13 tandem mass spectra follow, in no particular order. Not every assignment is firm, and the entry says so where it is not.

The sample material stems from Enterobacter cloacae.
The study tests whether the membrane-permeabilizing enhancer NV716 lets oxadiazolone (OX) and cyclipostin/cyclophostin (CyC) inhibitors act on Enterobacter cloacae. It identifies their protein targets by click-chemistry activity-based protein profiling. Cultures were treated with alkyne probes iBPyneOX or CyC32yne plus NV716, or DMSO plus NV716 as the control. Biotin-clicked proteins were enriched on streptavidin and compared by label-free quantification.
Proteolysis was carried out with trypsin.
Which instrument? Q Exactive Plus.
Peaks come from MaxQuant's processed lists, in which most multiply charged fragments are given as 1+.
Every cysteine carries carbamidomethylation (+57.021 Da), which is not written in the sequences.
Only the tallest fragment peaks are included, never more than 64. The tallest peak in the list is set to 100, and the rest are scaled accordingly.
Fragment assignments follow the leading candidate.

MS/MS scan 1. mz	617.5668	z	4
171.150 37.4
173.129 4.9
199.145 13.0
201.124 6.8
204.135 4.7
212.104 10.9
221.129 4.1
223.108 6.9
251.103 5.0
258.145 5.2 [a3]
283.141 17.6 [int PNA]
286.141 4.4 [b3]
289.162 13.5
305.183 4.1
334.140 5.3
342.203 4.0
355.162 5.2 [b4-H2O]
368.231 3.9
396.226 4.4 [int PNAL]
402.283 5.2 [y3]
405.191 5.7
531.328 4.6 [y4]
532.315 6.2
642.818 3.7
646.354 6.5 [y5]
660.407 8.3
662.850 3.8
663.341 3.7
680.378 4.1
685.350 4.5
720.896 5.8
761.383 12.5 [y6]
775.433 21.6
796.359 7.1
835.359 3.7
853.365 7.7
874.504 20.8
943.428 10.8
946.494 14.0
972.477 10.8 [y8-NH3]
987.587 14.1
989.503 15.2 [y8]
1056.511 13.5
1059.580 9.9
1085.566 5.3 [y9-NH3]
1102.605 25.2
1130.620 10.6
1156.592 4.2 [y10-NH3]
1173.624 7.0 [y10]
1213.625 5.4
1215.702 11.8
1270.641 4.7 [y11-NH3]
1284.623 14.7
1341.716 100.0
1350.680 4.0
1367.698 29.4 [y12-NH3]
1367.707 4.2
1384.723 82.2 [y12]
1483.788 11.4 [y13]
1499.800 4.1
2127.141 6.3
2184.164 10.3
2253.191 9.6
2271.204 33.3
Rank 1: DGISYTFSIVPNALGK[Carbamyl]DDEVRK
Certainty: uncertain, 40%
Alternative assignments: nothing close

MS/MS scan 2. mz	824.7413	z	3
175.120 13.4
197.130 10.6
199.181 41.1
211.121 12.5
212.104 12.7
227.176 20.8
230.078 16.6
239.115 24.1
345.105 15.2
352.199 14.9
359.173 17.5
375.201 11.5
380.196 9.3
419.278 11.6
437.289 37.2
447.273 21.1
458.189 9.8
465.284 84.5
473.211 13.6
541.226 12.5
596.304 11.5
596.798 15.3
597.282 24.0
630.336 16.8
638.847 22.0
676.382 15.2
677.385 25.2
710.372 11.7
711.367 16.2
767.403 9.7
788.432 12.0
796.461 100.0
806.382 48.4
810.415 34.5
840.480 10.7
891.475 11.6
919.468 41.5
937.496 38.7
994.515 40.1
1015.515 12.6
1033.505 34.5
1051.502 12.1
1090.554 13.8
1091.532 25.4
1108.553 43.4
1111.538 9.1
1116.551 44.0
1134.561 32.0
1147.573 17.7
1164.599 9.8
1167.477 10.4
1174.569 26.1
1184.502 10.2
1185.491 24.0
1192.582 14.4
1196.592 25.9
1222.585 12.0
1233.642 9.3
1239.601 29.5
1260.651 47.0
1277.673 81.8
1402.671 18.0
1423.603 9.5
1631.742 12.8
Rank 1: no peptide assigned

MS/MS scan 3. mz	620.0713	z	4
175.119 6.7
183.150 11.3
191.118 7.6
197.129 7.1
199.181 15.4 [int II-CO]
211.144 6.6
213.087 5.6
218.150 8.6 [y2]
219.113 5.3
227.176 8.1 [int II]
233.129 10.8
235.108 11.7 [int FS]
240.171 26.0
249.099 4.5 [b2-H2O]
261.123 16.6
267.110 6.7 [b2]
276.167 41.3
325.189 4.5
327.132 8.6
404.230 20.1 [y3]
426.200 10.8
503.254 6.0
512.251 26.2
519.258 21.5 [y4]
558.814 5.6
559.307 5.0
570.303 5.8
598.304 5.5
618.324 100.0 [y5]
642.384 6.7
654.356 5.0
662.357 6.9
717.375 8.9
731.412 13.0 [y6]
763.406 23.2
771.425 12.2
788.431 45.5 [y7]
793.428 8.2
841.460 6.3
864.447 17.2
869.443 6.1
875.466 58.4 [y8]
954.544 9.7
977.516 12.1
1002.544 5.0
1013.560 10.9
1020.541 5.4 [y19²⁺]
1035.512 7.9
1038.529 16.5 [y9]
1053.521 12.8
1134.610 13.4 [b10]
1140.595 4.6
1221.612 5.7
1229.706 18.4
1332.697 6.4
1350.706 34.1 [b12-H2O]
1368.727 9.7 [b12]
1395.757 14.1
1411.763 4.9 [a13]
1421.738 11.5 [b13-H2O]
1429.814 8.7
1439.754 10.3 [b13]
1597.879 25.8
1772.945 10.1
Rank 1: EHK[Carbamyl]PKMIIGGFSAYSGIVDWAK
Certainty: uncertain, 55%
Alternative assignments: EHKPK[Carbamyl]MIIGGFSAYSGIVDWAK (outside chance, 30%)

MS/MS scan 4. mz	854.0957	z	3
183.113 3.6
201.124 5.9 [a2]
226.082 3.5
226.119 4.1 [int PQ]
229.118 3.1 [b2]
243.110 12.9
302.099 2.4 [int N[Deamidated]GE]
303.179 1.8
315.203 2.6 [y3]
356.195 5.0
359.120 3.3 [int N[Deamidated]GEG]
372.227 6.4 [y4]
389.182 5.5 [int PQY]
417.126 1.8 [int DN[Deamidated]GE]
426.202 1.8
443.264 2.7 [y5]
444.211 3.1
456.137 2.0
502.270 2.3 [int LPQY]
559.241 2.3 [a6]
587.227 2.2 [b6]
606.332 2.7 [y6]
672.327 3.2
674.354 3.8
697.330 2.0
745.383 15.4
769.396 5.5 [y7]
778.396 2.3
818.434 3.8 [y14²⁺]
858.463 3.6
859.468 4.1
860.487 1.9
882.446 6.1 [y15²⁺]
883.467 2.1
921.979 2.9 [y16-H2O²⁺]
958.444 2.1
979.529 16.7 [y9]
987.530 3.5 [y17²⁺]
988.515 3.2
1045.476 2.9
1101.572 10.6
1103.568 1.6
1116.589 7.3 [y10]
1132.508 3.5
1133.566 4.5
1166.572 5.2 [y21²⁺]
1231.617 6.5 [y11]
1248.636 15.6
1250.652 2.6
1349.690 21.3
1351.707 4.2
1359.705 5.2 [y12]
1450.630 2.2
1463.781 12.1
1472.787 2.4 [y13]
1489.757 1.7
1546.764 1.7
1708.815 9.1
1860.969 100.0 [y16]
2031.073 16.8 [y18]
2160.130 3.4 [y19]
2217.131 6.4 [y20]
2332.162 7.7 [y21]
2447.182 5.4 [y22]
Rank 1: LDN[Deamidated]GEGLPQYIKDHPIYYAGPAK
Certainty: probable, 95%
Alternative assignments: nothing close
Modifications: deamidation on N3 | Theoretical neutral mass: 2559.2646 Da | Intensity explained: 60% | Residues the ladder does not order: P15-I16, P21-K23

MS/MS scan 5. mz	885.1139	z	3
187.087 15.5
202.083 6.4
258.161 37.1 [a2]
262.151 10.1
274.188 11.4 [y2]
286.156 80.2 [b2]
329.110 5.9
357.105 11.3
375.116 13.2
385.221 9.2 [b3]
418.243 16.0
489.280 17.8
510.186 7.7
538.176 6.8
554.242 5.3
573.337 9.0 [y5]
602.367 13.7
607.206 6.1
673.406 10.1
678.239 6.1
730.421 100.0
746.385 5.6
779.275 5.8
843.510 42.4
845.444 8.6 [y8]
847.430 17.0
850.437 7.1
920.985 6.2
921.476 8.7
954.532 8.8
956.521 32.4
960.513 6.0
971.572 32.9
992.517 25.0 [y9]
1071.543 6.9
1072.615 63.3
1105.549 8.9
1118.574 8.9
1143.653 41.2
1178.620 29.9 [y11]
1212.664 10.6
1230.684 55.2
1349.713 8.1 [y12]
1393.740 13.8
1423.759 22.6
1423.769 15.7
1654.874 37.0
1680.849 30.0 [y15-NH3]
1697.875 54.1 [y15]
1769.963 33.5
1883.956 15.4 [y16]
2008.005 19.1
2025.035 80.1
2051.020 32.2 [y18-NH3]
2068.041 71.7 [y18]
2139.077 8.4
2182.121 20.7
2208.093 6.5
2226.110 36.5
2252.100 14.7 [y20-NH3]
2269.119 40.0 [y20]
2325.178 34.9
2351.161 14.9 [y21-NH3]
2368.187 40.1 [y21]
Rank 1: VWVSNPSWPNHK[Carbamyl]SVFNSAGLEVR
Certainty: probable, 85%
Alternative assignments: nothing close
Modifications: carbamylation on K12 | Theoretical neutral mass: 2652.3197 Da | Intensity explained: 36% | Residues the ladder does not order: V1-W2, S4-N5, P6-S7, P9-H11, S13-V14, N16-A18, G19-E21, V22-R23

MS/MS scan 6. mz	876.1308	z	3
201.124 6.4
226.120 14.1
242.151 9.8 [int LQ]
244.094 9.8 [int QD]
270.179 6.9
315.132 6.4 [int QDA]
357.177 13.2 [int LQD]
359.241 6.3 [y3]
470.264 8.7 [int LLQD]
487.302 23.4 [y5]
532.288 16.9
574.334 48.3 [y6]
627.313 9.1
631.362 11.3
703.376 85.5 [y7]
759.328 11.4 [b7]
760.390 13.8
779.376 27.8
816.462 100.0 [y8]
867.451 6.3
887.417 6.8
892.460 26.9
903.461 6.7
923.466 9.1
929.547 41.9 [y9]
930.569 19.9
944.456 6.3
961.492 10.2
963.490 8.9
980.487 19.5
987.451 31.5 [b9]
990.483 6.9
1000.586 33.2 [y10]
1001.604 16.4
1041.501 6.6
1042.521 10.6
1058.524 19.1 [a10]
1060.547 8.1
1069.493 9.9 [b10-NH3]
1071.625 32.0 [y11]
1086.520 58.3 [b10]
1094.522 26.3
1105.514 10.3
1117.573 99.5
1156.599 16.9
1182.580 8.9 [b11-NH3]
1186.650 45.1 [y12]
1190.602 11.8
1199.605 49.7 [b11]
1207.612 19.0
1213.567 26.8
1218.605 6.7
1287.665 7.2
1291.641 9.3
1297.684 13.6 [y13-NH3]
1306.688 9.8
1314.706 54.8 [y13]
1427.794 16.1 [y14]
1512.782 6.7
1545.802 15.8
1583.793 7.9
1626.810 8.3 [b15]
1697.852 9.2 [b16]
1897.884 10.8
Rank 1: SCAHFGVK[Carbamyl]GVLLQDAALLESGAAIR
Certainty: probable, 90%
Alternative assignments: nothing close
Modifications: carbamylation on K8 | Theoretical neutral mass: 2625.3697 Da | Intensity explained: 57% | Residues the ladder does not order: S1-V7, K8-G9, G21-A22, A23-R25

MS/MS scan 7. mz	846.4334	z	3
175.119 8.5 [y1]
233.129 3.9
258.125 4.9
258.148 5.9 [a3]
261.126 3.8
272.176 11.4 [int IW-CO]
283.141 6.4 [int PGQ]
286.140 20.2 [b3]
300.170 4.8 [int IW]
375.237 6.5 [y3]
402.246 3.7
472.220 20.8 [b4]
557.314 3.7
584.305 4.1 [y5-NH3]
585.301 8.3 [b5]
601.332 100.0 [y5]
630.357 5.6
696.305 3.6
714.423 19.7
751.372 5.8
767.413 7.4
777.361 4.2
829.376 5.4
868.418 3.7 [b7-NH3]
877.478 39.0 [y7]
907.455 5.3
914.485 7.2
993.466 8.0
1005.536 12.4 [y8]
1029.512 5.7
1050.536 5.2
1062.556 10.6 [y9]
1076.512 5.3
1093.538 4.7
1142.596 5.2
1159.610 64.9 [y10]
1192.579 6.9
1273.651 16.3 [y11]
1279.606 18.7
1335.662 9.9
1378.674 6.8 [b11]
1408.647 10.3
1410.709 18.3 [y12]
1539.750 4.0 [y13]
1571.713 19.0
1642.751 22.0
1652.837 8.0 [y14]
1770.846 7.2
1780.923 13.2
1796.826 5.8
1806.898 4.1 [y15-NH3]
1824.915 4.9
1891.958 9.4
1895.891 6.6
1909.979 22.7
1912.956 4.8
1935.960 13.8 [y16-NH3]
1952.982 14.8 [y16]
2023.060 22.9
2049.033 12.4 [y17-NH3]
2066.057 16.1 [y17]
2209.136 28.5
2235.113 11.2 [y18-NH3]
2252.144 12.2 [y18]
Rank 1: DGIWIEK[Carbamyl]LEHNPGQYIPESLR
Certainty: probable, 90%
Alternative assignments: nothing close
Modifications: carbamylation on K7 | Theoretical neutral mass: 2536.2710 Da | Intensity explained: 58% | Residues the ladder does not order: D1-I3, E6-K7, Y15-I16, P17-E18, S19-L20

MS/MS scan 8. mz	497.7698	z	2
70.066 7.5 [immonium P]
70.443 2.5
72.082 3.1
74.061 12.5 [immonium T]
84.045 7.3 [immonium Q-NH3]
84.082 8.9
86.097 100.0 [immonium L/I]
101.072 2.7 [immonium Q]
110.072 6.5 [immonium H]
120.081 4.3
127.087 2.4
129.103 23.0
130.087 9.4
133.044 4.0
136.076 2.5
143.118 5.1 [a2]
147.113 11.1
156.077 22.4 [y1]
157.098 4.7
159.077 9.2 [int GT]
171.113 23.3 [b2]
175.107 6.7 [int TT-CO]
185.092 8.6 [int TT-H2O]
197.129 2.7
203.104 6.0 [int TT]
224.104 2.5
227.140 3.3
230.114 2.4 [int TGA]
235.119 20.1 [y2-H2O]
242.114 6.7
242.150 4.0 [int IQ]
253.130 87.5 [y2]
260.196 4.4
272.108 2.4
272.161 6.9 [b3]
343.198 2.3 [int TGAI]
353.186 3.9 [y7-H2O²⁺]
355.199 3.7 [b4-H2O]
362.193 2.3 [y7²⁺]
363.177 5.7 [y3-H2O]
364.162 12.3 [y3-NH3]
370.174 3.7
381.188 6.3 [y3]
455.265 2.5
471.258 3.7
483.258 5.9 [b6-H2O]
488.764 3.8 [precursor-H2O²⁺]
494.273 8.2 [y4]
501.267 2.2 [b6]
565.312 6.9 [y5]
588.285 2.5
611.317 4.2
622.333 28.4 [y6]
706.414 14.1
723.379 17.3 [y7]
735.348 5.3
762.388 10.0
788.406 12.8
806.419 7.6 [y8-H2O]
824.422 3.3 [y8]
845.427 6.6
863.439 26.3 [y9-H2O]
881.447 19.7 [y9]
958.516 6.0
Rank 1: IGTTGAIQPH
Certainty: secure, 99%
Alternative assignments: nothing close
Modifications: none | Theoretical neutral mass: 993.5243 Da | Intensity explained: 75% | Residues the ladder does not order: none

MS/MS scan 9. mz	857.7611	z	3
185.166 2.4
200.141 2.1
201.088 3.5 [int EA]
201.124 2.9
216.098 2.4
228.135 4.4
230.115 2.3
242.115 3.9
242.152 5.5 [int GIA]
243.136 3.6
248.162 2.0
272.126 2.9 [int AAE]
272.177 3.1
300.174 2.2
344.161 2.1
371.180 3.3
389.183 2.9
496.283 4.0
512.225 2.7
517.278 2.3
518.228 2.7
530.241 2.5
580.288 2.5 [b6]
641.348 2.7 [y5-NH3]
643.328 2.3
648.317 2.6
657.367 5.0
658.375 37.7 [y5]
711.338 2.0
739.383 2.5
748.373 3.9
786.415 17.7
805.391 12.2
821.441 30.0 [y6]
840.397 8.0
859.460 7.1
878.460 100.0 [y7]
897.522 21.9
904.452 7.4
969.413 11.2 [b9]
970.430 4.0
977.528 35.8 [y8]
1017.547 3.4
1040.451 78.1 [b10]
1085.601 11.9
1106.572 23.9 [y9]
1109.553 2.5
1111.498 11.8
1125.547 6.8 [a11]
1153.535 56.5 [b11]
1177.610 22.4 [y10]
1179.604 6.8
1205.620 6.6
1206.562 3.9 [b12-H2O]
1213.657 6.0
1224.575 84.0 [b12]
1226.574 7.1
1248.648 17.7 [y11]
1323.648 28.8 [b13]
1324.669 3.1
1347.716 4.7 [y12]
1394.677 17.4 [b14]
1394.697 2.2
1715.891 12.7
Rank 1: SGIAHNMEEALAVAAEVGYPCIIR
Certainty: secure, 99%
Alternative assignments: nothing close
Modifications: only the fixed ones | Theoretical neutral mass: 2570.2621 Da | Intensity explained: 72% | Residues the ladder does not order: S1-N6, M7-E9, P20-R24

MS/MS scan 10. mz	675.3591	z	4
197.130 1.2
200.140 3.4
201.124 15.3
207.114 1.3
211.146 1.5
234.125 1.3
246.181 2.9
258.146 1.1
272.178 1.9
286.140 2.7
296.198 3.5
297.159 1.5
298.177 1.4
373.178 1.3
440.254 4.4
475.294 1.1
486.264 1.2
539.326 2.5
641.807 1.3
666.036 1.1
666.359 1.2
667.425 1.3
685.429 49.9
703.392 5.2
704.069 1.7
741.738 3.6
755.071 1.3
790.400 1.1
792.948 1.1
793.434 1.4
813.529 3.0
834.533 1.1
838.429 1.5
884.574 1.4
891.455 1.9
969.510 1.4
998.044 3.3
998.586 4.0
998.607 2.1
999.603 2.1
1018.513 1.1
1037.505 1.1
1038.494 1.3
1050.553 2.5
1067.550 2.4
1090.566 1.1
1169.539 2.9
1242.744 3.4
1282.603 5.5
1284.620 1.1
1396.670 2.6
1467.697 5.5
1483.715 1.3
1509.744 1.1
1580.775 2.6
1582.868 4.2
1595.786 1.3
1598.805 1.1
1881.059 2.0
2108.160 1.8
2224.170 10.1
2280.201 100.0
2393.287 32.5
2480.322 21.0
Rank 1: no confident match

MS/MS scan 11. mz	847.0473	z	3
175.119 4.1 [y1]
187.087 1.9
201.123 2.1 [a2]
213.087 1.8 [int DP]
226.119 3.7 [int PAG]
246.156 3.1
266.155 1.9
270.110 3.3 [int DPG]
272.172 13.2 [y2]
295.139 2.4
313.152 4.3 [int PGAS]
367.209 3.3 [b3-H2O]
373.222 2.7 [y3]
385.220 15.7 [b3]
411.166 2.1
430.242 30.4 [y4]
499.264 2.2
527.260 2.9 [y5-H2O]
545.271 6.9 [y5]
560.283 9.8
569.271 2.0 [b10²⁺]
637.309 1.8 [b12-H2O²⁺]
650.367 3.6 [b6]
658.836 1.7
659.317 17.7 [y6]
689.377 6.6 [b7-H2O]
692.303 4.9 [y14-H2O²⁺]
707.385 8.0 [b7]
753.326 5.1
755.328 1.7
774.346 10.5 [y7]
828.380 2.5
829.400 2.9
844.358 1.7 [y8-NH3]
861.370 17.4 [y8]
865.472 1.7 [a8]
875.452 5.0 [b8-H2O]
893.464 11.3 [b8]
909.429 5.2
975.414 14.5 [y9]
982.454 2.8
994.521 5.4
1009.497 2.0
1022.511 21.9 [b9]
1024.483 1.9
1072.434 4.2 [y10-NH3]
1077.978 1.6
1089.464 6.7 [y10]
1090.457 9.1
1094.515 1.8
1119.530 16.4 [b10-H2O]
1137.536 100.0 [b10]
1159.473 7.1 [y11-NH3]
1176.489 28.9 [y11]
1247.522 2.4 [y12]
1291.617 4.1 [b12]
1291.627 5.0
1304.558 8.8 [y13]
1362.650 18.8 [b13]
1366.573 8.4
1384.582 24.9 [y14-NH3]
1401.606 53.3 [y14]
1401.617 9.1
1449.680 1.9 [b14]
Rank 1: EVRPPAGWEDPGASNNSDNN[Deamidated]GTPR via the M+1 peak
Certainty: probable, 90%
Alternative assignments: nothing close
Modifications: deamidation on N20 | Theoretical neutral mass: 2537.1167 Da | Intensity explained: 85% | Residues the ladder does not order: E1-R3, P4-A6

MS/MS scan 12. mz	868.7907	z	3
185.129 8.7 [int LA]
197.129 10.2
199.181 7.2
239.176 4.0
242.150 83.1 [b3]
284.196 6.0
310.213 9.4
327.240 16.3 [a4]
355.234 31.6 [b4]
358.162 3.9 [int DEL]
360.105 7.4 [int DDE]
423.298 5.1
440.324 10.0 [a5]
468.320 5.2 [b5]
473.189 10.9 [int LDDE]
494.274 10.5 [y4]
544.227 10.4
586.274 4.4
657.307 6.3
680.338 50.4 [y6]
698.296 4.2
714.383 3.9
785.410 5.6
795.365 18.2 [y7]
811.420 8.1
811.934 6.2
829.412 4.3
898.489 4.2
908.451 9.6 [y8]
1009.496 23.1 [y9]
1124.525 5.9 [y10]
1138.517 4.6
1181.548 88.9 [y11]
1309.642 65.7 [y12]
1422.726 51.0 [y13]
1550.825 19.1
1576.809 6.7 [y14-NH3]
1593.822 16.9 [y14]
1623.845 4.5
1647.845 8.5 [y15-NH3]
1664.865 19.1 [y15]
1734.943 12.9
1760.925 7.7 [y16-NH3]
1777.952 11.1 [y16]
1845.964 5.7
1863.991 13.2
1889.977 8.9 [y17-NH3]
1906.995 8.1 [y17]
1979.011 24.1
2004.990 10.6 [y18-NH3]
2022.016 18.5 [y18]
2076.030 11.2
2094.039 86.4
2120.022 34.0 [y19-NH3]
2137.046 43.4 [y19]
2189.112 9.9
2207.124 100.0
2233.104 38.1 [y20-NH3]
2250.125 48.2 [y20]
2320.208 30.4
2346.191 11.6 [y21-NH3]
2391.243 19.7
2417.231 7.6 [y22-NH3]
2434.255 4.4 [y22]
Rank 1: GLALLDDELAK[Carbamyl]LKGDTLDGETAFR
Certainty: probable, 85%
Alternative assignments: nothing close
Modifications: carbamylation on K11 | Theoretical neutral mass: 2603.3443 Da | Intensity explained: 65% | Protein's organism: Enterobacter cloacae | Residues the ladder does not order: G1-L2, G19-E20, T21-R24

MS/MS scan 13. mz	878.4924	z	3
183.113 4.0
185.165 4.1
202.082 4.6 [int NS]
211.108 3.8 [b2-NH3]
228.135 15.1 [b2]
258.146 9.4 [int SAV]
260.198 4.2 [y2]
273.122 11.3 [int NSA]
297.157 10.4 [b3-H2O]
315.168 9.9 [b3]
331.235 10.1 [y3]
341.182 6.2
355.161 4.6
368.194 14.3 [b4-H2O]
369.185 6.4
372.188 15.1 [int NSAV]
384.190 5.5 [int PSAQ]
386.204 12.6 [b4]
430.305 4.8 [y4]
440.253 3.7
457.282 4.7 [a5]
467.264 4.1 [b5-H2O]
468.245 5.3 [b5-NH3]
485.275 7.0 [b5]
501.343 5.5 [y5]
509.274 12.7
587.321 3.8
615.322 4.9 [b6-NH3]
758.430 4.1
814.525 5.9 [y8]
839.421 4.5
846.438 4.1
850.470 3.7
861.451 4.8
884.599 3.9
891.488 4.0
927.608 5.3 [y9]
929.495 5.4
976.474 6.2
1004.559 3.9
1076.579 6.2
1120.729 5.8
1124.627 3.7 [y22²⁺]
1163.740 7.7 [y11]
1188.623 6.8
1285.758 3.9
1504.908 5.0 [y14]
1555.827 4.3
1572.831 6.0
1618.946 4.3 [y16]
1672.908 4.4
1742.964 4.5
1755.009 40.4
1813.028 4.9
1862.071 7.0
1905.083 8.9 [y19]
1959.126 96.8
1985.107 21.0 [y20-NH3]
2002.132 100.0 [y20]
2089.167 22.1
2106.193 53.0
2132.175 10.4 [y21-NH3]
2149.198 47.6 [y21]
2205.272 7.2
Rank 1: LNSAVFPSAQGGPLMHVIAAK[Carbamyl]AVALK
Certainty: favoured, 75%
Alternative assignments: nothing close